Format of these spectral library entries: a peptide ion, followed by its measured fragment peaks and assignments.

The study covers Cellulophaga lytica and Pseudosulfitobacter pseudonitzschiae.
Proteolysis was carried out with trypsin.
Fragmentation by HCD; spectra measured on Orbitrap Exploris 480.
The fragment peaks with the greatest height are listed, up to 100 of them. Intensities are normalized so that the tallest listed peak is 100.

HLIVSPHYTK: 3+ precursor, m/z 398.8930
mz 110.071 intens 90 "imm H"
mz 116.071 intens 10 "y2-NH3++"
mz 120.081 intens 13
mz 129.102 intens 100 "y1-H2O"
mz 130.087 intens 22 "y1-NH3"
mz 131.082 intens 13
mz 136.076 intens 58 "imm Y"
mz 136.087 intens 5
mz 143.082 intens 13
mz 147.113 intens 37 "y1"
mz 161.092 intens 14
mz 166.062 intens 7
mz 169.097 intens 4
mz 173.129 intens 10
mz 178.134 intens 4
mz 185.166 intens 12
mz 187.143 intens 7
mz 189.087 intens 11
mz 192.077 intens 4
mz 199.181 intens 15
mz 200.140 intens 13
mz 201.124 intens 9
mz 204.623 intens 5
mz 209.104 intens 14
mz 213.160 intens 6
mz 218.151 intens 5
mz 223.108 intens 39
mz 223.155 intens 33 "a2"
mz 227.175 intens 9
mz 231.151 intens 6
mz 233.129 intens 7
mz 234.146 intens 4
mz 235.120 intens 11
mz 246.182 intens 5
mz 249.160 intens 58
mz 251.150 intens 44 "b2"
mz 259.145 intens 8
mz 261.156 intens 11
mz 262.141 intens 12
mz 273.136 intens 6
mz 274.647 intens 5 "y4++"
mz 276.172 intens 10
mz 277.155 intens 7
mz 301.131 intens 10
mz 315.202 intens 25
mz 323.141 intens 5
mz 323.174 intens 11 "y5++"
mz 346.223 intens 11 "b3-H2O"
mz 364.234 intens 31 "b3"
mz 365.190 intens 6
mz 374.886 intens 14
mz 375.168 intens 7
mz 376.152 intens 11
mz 378.731 intens 7
mz 379.732 intens 12
mz 386.882 intens 5
mz 389.710 intens 10
mz 390.703 intens 22
mz 392.725 intens 21 "b7++"
mz 392.890 intens 6 "precursor-H2O+++"
mz 411.224 intens 19 "y3"
mz 424.220 intens 11
mz 425.208 intens 8
mz 433.241 intens 13
mz 436.232 intens 28
mz 443.296 intens 6
mz 463.302 intens 18 "b4"
mz 477.212 intens 4
mz 494.299 intens 11
mz 507.211 intens 8
mz 513.348 intens 7
mz 521.273 intens 71
mz 522.256 intens 64
mz 524.782 intens 6 "b9++"
mz 527.775 intens 16
mz 532.327 intens 16 "b5-H2O"
mz 534.287 intens 5
mz 546.326 intens 32
mz 548.288 intens 18 "y4"
mz 550.336 intens 15 "b5"
mz 563.288 intens 20
mz 569.256 intens 10
mz 582.299 intens 5
mz 590.377 intens 6
mz 596.290 intens 9
mz 604.318 intens 7
mz 608.341 intens 24
mz 620.325 intens 5
mz 637.333 intens 6
mz 638.339 intens 7
mz 645.337 intens 25 "y5"
mz 647.391 intens 6 "b6"
mz 651.315 intens 9
mz 661.407 intens 7
mz 669.322 intens 27
mz 697.358 intens 6
mz 709.386 intens 12
mz 732.368 intens 27 "y6"
mz 758.463 intens 12
mz 831.439 intens 24 "y7"
Certainty: almost certain

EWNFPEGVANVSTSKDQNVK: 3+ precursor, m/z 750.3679
mz 102.055 intens 2 "a1"
mz 120.081 intens 6 "imm F"
mz 129.103 intens 3 "y1-H2O"
mz 130.065 intens 11
mz 132.081 intens 2
mz 136.076 intens 3
mz 147.112 intens 3 "y1"
mz 157.061 intens 10
mz 159.091 intens 2 "imm W"
mz 186.088 intens 2 "internal-AN"
mz 187.087 intens 2
mz 199.108 intens 3 "internal-PE-CO"
mz 219.150 intens 1
mz 227.103 intens 6 "internal-PE"
mz 234.124 intens 9 "internal-NF-CO"
mz 246.182 intens 2 "y2"
mz 262.119 intens 2 "internal-NF"
mz 270.124 intens 11
mz 280.107 intens 5
mz 283.101 intens 6
mz 284.128 intens 8
mz 288.134 intens 15 "a2"
mz 295.103 intens 3
mz 298.119 intens 28 "b2-H2O"
mz 301.128 intens 3 "internal-WN"
mz 316.129 intens 16 "b2"
mz 355.199 intens 8
mz 360.226 intens 2 "y3"
mz 367.142 intens 2
mz 383.193 intens 9 "internal-PEGV"
mz 384.159 intens 2
mz 412.162 intens 44 "b3-H2O"
mz 426.235 intens 3
mz 430.172 intens 17 "b3"
mz 454.233 intens 5 "internal-PEGVA"
mz 455.231 intens 1
mz 471.262 intens 2 "y4-NH3"
mz 476.193 intens 2
mz 488.283 intens 6 "y4"
mz 503.761 intens 2 "y9++"
mz 514.209 intens 3
mz 523.251 intens 2
mz 530.265 intens 1
mz 531.235 intens 3
mz 549.245 intens 3 "a4"
mz 551.248 intens 3
mz 552.279 intens 2
mz 558.289 intens 9
mz 559.225 intens 5 "b4-H2O"
mz 568.273 intens 5 "internal-PEGVAN"
mz 577.241 intens 5 "b4"
mz 603.312 intens 5 "y5"
mz 607.310 intens 2 "y17+++"
mz 607.648 intens 2 "y17+++ isotope"
mz 610.322 intens 2 "y11++"
mz 611.258 intens 2
mz 639.353 intens 3
mz 645.838 intens 8 "y12++"
mz 650.319 intens 2
mz 667.341 intens 9
mz 695.375 intens 3 "y13++"
mz 714.345 intens 2
mz 715.353 intens 3
mz 723.881 intens 14 "y14++"
mz 731.403 intens 3 "y6"
mz 754.370 intens 2
mz 755.366 intens 2
mz 763.876 intens 4
mz 773.382 intens 2
mz 779.393 intens 3 "y15-H2O++"
mz 788.402 intens 9 "y15++"
mz 814.412 intens 1
mz 815.415 intens 2
mz 818.437 intens 5 "y7"
mz 818.920 intens 2
mz 819.425 intens 5
mz 827.924 intens 5 "y16-H2O++"
mz 828.419 intens 13 "y16-NH3++"
mz 836.930 intens 100 "y16++"
mz 843.399 intens 2
mz 860.415 intens 3
mz 901.958 intens 2 "y17-NH3++"
mz 910.466 intens 15 "y17++"
mz 919.487 intens 7 "y8"
mz 958.984 intens 2
mz 959.472 intens 3
mz 967.487 intens 7 "y18++"
mz 988.498 intens 1 "y9-H2O"
mz 989.497 intens 2 "y9-NH3"
mz 1006.519 intens 26 "y9"
mz 1105.585 intens 7 "y10"
mz 1185.579 intens 4
mz 1202.608 intens 2 "y11-NH3"
mz 1217.628 intens 2
mz 1219.630 intens 10 "y11"
mz 1273.638 intens 2 "y12-NH3"
mz 1290.666 intens 14 "y12"
mz 1292.647 intens 2
mz 1446.744 intens 3 "y14"
mz 1672.864 intens 2 "y16"
Certainty: almost certain

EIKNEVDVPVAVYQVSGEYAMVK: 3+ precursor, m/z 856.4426
mz 101.071 intens 6 "imm Q"
mz 110.072 intens 4
mz 120.081 intens 20
mz 129.102 intens 22 "y1-H2O"
mz 136.076 intens 64 "imm Y"
mz 147.113 intens 12 "y1"
mz 169.133 intens 13
mz 197.128 intens 11
mz 199.181 intens 7
mz 227.104 intens 7
mz 227.176 intens 6
mz 246.182 intens 4 "y2"
mz 260.199 intens 5
mz 268.166 intens 14 "internal-PVA"
mz 278.114 intens 8
mz 292.129 intens 12
mz 367.235 intens 6 "internal-VPVA"
mz 377.221 intens 6 "y3"
mz 407.267 intens 4
mz 413.167 intens 14
mz 438.253 intens 32
mz 444.243 intens 6
mz 448.259 intens 5 "y4"
mz 456.319 intens 4
mz 464.243 intens 4 "b8++"
mz 470.190 intens 7
mz 499.281 intens 5
mz 512.771 intens 10 "b9++"
mz 548.293 intens 5
mz 562.303 intens 7 "b10++"
mz 592.343 intens 8
mz 597.822 intens 13 "b11++"
mz 605.261 intens 6
mz 611.324 intens 6 "y5"
mz 658.355 intens 6 "internal-PVAVYQ"
mz 659.815 intens 4
mz 679.377 intens 27
mz 685.351 intens 7
mz 686.370 intens 14
mz 713.380 intens 4 "b6"
mz 729.387 intens 6
mz 744.390 intens 7
mz 753.381 intens 4
mz 771.456 intens 4
mz 778.446 intens 7
mz 797.384 intens 16 "y7"
mz 798.398 intens 7
mz 799.461 intens 41
mz 810.409 intens 4 "b7-H2O"
mz 828.414 intens 11 "b7"
mz 838.411 intens 5
mz 850.443 intens 5 "precursor-H2O+++"
mz 850.765 intens 5 "precursor-NH3+++"
mz 851.113 intens 5
mz 851.438 intens 6
mz 866.379 intens 6
mz 872.945 intens 6
mz 875.500 intens 100
mz 877.493 intens 4
mz 884.420 intens 42 "y8"
mz 884.935 intens 4
mz 909.475 intens 11 "b8-H2O"
mz 927.479 intens 24 "b8"
mz 946.485 intens 16
mz 965.485 intens 7 "y9-H2O"
mz 983.491 intens 26 "y9"
mz 990.489 intens 7
mz 995.026 intens 18
mz 1003.028 intens 6
mz 1022.562 intens 11
mz 1025.544 intens 6
mz 1038.556 intens 4
mz 1060.554 intens 4
mz 1063.546 intens 4
mz 1072.551 intens 5
mz 1073.041 intens 23
mz 1079.585 intens 16
mz 1080.605 intens 9
mz 1094.528 intens 6 "y10-NH3"
mz 1095.553 intens 8
mz 1096.570 intens 9
mz 1111.548 intens 13 "y10"
mz 1115.589 intens 4
mz 1123.589 intens 4 "b10"
mz 1129.573 intens 8
mz 1136.614 intens 37
mz 1146.101 intens 5
mz 1152.551 intens 4 "b21-H2O++"
mz 1153.558 intens 8
mz 1155.573 intens 4
mz 1163.597 intens 7
mz 1194.643 intens 12 "b11"
mz 1211.631 intens 6
mz 1220.601 intens 5
mz 1268.632 intens 15
mz 1274.605 intens 16 "y11"
mz 1275.630 intens 12
mz 1293.712 intens 8 "b12"
mz 1356.685 intens 5
mz 1373.681 intens 5 "y12"
Certainty: almost certain

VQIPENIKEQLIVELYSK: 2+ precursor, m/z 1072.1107
mz 116.583 intens 4
mz 120.081 intens 5
mz 129.102 intens 16 "y1-H2O"
mz 136.076 intens 12 "imm Y"
mz 136.214 intens 4
mz 147.113 intens 8 "y1"
mz 175.119 intens 5
mz 197.131 intens 4
mz 211.108 intens 4 "b2-NH3"
mz 216.097 intens 5
mz 228.135 intens 60 "b2"
mz 234.144 intens 6 "y2"
mz 235.119 intens 4
mz 244.168 intens 9
mz 249.162 intens 6
mz 265.121 intens 4
mz 339.490 intens 4
mz 341.146 intens 5 "internal-PEN"
mz 341.220 intens 15 "b3"
mz 387.203 intens 5
mz 392.182 intens 8
mz 397.208 intens 14 "y3"
mz 454.236 intens 6
mz 509.890 intens 4
mz 510.294 intens 12 "y4"
mz 639.334 intens 14 "y5"
mz 647.353 intens 7
mz 738.405 intens 9 "y6"
mz 762.357 intens 5
mz 788.954 intens 5 "y13++"
mz 794.441 intens 10 "b7"
mz 851.492 intens 5 "y7"
mz 874.493 intens 5
mz 892.980 intens 7 "y15-H2O++"
mz 893.486 intens 9 "y15-NH3++"
mz 901.999 intens 100 "y15++"
mz 950.466 intens 6
mz 952.503 intens 7
mz 958.548 intens 32 "y16++"
mz 962.001 intens 7
mz 964.560 intens 6 "y8"
mz 965.462 intens 5
mz 1054.577 intens 6
mz 1063.054 intens 11
mz 1146.540 intens 6
mz 1173.134 intens 6
mz 1217.552 intens 12
mz 1231.132 intens 6
mz 1269.637 intens 6
mz 1288.657 intens 7
mz 1293.687 intens 10
mz 1321.625 intens 6
mz 1330.656 intens 7
mz 1349.779 intens 14 "y11"
mz 1400.679 intens 7
mz 1406.802 intens 7
mz 1459.702 intens 6
mz 1546.745 intens 6
mz 1802.966 intens 19 "y15"
mz 1804.000 intens 8
Certainty: almost certain

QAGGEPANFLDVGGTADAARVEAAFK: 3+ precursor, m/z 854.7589
mz 101.071 intens 6 "a1"
mz 102.055 intens 6 "imm E"
mz 120.081 intens 13 "imm F"
mz 129.102 intens 46 "y1-H2O"
mz 130.086 intens 7 "y1-NH3"
mz 136.076 intens 5
mz 141.103 intens 4 "internal-PA-CO"
mz 147.113 intens 18 "y1"
mz 155.082 intens 10
mz 169.097 intens 6 "internal-PA"
mz 172.108 intens 16 "a2"
mz 182.092 intens 7 "b2-H2O"
mz 183.077 intens 6 "b2-NH3"
mz 187.072 intens 13 "internal-GE"
mz 200.103 intens 17 "b2"
mz 212.103 intens 5
mz 230.150 intens 11
mz 240.099 intens 4 "b3-NH3"
mz 244.093 intens 26 "internal-GGE"
mz 260.198 intens 5
mz 269.124 intens 10
mz 283.140 intens 17 "internal-PAN"
mz 294.182 intens 12 "y2"
mz 297.120 intens 21 "b4-NH3"
mz 315.131 intens 5 "internal-AGGE"
mz 365.219 intens 6 "y3"
mz 397.184 intens 4
mz 398.167 intens 5
mz 402.215 intens 6
mz 425.178 intens 24 "b5-H2O"
mz 426.162 intens 17 "b5-NH3"
mz 430.212 intens 14 "internal-PANF"
mz 436.257 intens 9 "y4"
mz 443.188 intens 19 "b5"
mz 481.775 intens 6 "y9++"
mz 543.293 intens 5 "internal-PANFL"
mz 564.354 intens 5
mz 604.325 intens 4
mz 658.321 intens 21 "internal-PANFLD"
mz 682.352 intens 24 "y14++"
mz 701.682 intens 6
mz 707.366 intens 28
mz 707.698 intens 39
mz 717.878 intens 6
mz 718.380 intens 16
mz 731.886 intens 27 "y15++"
mz 757.389 intens 5
mz 768.411 intens 4
mz 778.433 intens 4
mz 789.400 intens 26 "y16++"
mz 823.949 intens 5
mz 845.942 intens 30 "y17++"
mz 848.759 intens 66 "precursor-H2O+++"
mz 849.737 intens 11
mz 915.554 intens 6
mz 916.562 intens 7
mz 919.477 intens 22 "y18++"
mz 924.493 intens 4
mz 962.539 intens 11 "y9"
mz 968.001 intens 4
mz 968.484 intens 5
mz 976.498 intens 24 "y19++"
mz 987.518 intens 6
mz 1012.019 intens 10 "y20++"
mz 1013.002 intens 6
mz 1017.074 intens 5
mz 1017.526 intens 9
mz 1052.039 intens 12 "y21-NH3++"
mz 1060.550 intens 100 "y21++"
mz 1061.530 intens 52
mz 1062.000 intens 9
mz 1066.614 intens 7
mz 1070.535 intens 4
mz 1077.567 intens 6 "y10"
mz 1082.489 intens 7 "b11-H2O"
mz 1083.478 intens 4 "b11-NH3"
mz 1125.649 intens 7
mz 1126.043 intens 8 "b24-H2O++"
mz 1126.677 intens 14
mz 1131.134 intens 5
mz 1131.614 intens 7
mz 1148.615 intens 7 "y11"
mz 1151.625 intens 5
mz 1153.566 intens 6 "y23++"
mz 1158.570 intens 4
mz 1166.156 intens 5
mz 1166.648 intens 29
mz 1173.583 intens 4 "y24-NH3++"
mz 1182.092 intens 16 "y24++"
mz 1182.588 intens 34 "y24++ isotope"
mz 1199.587 intens 6
mz 1200.064 intens 8 "b25-NH3++"
mz 1206.612 intens 5
mz 1208.637 intens 5
mz 1217.605 intens 8 "y25++"
mz 1241.715 intens 5
mz 1306.674 intens 7 "y13"
mz 1363.701 intens 23 "y14"
mz 1462.762 intens 9 "y15"
mz 1577.813 intens 8
Certainty: almost certain

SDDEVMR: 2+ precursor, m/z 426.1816
mz 101.072 intens 7
mz 102.055 intens 9 "imm E"
mz 104.053 intens 7 "imm M"
mz 110.072 intens 23
mz 115.050 intens 6
mz 120.081 intens 65
mz 129.102 intens 100
mz 129.114 intens 6 "imm R"
mz 130.086 intens 28
mz 131.082 intens 6
mz 136.076 intens 95
mz 147.113 intens 46
mz 157.061 intens 18
mz 158.092 intens 6 "y1-NH3"
mz 173.130 intens 11
mz 175.071 intens 22 "a2"
mz 175.119 intens 29 "y1"
mz 181.063 intens 5
mz 183.113 intens 6
mz 185.130 intens 5
mz 199.182 intens 5
mz 200.140 intens 6
mz 201.123 intens 5
mz 203.067 intens 22 "b2"
mz 204.136 intens 6
mz 215.140 intens 5
mz 218.151 intens 12
mz 221.128 intens 23
mz 223.110 intens 5
mz 226.121 intens 6
mz 233.093 intens 7
mz 244.098 intens 4
mz 244.132 intens 5
mz 244.168 intens 17
mz 249.124 intens 18
mz 250.123 intens 7
mz 258.145 intens 8
mz 260.200 intens 5
mz 261.157 intens 9
mz 277.121 intens 6
mz 278.119 intens 4
mz 279.099 intens 5
mz 306.162 intens 11 "y2"
mz 315.168 intens 5
mz 321.159 intens 7
mz 328.129 intens 5
mz 331.234 intens 10
mz 333.178 intens 5
mz 344.198 intens 8
mz 345.217 intens 7
mz 357.213 intens 6
mz 360.222 intens 5
mz 368.711 intens 6
mz 374.243 intens 6
mz 390.206 intens 5
mz 392.194 intens 6
mz 404.226 intens 5
mz 405.228 intens 21 "y3"
mz 409.222 intens 12
mz 416.716 intens 5
mz 417.222 intens 15
mz 444.324 intens 8
mz 459.273 intens 7
mz 471.311 intens 6
mz 487.250 intens 8
mz 489.260 intens 5
mz 510.268 intens 8
mz 516.259 intens 6 "y4-H2O"
mz 520.278 intens 6
mz 529.334 intens 8
mz 534.270 intens 24 "y4"
mz 538.265 intens 6
mz 538.784 intens 8
mz 551.284 intens 8
mz 558.260 intens 7
mz 572.417 intens 12
mz 574.287 intens 28
mz 575.276 intens 9
mz 581.778 intens 7
mz 586.263 intens 21
mz 590.321 intens 12
mz 591.320 intens 13
mz 603.318 intens 9
mz 609.289 intens 6
mz 618.344 intens 5
mz 625.303 intens 17
mz 636.339 intens 5
mz 649.299 intens 67 "y5"
mz 650.313 intens 8
mz 666.339 intens 13
mz 687.447 intens 24
mz 703.341 intens 10
mz 704.379 intens 5
mz 722.389 intens 6
mz 723.378 intens 5
mz 737.369 intens 7
mz 738.342 intens 9
mz 739.345 intens 38
mz 746.321 intens 7 "y6-H2O"
mz 764.327 intens 17 "y6"
Certainty: almost certain